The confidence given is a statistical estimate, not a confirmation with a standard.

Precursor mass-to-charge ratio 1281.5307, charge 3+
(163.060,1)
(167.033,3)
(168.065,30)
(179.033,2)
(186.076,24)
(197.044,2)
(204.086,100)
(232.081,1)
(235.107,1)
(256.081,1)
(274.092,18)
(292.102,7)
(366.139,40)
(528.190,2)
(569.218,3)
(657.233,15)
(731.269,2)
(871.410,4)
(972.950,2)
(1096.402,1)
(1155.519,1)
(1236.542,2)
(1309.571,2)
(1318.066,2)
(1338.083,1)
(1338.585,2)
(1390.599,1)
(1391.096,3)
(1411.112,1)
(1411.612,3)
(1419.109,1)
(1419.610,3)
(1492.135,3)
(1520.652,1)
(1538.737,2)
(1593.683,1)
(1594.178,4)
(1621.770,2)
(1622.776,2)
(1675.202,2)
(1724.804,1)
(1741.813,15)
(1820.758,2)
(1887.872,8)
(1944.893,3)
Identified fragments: -
Best hit: no peptide assigned

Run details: The sample was digested using trypsin. Tandem mass spectra were obtained by HCD.